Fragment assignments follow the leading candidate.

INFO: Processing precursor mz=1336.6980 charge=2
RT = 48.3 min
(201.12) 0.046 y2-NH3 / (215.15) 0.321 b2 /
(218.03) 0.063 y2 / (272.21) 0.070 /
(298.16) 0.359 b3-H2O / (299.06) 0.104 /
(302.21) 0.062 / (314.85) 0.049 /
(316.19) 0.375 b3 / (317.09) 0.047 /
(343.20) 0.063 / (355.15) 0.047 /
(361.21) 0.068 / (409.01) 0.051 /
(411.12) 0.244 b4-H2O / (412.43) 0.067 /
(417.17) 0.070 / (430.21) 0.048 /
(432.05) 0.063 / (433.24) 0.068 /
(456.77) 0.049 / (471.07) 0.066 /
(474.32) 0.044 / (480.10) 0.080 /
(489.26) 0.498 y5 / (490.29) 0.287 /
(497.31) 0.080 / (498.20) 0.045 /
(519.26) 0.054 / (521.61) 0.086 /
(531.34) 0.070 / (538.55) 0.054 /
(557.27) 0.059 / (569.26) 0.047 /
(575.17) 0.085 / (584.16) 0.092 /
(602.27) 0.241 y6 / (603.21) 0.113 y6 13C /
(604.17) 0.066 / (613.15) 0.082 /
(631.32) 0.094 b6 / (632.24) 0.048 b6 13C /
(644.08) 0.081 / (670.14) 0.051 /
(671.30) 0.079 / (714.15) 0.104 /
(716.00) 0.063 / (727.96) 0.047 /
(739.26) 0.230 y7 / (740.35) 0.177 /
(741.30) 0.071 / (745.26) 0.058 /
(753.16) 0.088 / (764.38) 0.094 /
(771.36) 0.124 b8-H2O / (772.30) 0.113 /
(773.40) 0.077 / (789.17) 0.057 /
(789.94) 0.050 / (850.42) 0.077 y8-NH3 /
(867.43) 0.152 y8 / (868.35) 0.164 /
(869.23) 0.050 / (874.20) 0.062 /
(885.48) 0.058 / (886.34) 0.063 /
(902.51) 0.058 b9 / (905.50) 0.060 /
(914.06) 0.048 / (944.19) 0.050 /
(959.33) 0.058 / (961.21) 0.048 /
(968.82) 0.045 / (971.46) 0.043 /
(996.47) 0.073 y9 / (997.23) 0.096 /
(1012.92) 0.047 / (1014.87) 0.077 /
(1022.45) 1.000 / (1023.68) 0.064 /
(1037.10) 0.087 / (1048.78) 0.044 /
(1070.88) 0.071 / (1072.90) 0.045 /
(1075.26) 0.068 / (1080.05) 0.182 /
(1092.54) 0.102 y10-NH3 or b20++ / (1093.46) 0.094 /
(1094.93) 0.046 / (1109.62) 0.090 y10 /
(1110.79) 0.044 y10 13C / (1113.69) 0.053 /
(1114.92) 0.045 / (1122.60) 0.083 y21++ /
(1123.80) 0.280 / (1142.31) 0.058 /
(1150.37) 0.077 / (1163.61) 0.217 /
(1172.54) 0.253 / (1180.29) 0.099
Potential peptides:
1. TLTISDTGIGMTKDELEQHLGTIAK, 99%
Molecular formula: C114H194N30O41S; Precursor mass error: +2.8 ppm; Share of listed intensity explained: 32%; Cleavages seen: 12 of 24; Protein match: Chaperone protein HtpG (htpG, P46208); Protein positions: 72-96; Order taken from the database: T1-L2, S5-D6, T7-I9, G10-E15, G21-I23, A24-K25

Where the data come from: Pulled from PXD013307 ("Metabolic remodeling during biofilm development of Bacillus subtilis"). Derived from Bacillus subtilis subsp. subtilis NCIB 3610 = ATCC 6051 = DSM 10. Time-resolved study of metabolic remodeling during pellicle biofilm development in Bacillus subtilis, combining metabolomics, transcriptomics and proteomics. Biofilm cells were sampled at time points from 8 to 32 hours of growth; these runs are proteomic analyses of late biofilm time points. Sample details: strain: NCIB 3610; material: pellicle biofilm cells; time: 32 h. Protease used: trypsin. The experiment used HCD for fragmentation. Fragments were measured at unit resolution, so match them within 0.5 m/z.